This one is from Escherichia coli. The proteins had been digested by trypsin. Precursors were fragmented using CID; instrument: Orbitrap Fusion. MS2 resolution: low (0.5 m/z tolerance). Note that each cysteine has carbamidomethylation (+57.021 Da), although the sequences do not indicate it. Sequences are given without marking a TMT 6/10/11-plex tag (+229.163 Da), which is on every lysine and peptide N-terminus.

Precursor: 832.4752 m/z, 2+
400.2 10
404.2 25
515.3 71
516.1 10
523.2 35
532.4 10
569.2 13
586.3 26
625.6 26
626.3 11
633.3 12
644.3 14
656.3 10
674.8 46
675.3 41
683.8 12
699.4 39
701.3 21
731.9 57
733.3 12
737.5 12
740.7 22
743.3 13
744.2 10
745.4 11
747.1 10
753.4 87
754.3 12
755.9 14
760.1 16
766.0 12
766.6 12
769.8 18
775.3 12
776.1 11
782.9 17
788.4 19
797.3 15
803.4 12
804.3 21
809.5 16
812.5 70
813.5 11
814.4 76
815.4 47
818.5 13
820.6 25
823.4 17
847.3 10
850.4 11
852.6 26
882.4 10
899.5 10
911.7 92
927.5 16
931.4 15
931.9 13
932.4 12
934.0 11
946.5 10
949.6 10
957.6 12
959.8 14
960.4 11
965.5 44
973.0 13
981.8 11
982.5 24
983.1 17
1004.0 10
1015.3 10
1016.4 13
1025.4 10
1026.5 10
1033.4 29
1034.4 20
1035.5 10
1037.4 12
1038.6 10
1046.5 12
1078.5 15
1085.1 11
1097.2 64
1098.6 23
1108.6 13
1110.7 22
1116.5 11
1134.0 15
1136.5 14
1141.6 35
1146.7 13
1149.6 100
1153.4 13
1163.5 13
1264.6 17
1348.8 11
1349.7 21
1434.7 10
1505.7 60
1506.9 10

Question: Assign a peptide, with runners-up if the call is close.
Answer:
- GLDAILVPGGFGYR (99%)

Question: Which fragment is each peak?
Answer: b2 400.2, b3 515.3, b4 586.3, y6 656.3, b5 699.4, y7 753.4, y7 M+1 754.3, b6 812.5, b6 M+1 813.5, parent-H2O^2 823.4, b7 911.7, y9 965.5, y10 1078.5, y11 1149.6, y12 1264.6

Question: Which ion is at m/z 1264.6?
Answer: The peak at m/z 1264.6 comes from y12, that is, the last 12 residues (DAILVPGGFGYR), charge 1+.

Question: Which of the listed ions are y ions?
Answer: y6, y7, y9, y10, y11 and y12.

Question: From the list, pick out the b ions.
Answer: b2, b3, b4, b5, b6 and b7.

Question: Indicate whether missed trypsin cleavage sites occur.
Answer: The peptide contains none.